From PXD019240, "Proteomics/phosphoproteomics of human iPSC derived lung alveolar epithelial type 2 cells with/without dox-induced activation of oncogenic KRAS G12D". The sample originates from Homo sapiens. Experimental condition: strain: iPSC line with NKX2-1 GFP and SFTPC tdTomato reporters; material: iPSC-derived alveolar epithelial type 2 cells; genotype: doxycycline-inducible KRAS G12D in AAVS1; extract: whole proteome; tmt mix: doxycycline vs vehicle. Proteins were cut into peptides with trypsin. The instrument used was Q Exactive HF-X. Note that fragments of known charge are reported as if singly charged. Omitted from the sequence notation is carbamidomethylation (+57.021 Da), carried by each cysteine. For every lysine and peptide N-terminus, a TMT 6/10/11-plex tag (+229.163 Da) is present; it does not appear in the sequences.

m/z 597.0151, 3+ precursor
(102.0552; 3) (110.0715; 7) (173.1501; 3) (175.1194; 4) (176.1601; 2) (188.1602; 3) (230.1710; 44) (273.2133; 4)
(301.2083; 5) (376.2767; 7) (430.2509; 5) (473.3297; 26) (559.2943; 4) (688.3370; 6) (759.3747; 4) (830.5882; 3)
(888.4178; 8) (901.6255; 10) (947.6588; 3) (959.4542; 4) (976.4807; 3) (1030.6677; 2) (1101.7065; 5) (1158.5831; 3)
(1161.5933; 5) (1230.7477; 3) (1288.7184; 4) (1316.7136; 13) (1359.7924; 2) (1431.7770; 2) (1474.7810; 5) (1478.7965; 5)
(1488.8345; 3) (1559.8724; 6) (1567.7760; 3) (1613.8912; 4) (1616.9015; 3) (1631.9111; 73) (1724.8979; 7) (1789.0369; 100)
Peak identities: 376.2767 y1 +K, 473.3297 y2 +P, 830.5882 y3 +K, 901.6255 y4 +A, 1030.6677 y5 +E, 1101.7065 y6 +A, 1230.7477 y7 +E, 1359.7924 y8 +E, 1488.8345 y9 +E, 301.2083 b1 +A, 430.2509 b2 +E, 559.2943 b3 +E, 688.3370 b4 +E, 759.3747 b5 +A, 888.4178 b6 +E, 959.4542 b7 +A, 1316.7136 b8 +K, 273.2133 a1, 1288.7184 a8, 1789.0369 prec, 102.0552 imm(E), 230.1710 tag ion
Candidate: AEEEAEAKPK - secure, 99%
Calculated mass: 1788.0238 Da
Mass error: -0.2 ppm
Cleavages seen: 9 of 9
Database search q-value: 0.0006
Protein: Probable ATP-dependent RNA helicase DDX23 (DDX23, Q9BUQ8)
Species: Homo sapiens
Observed mass: 1788.023 Da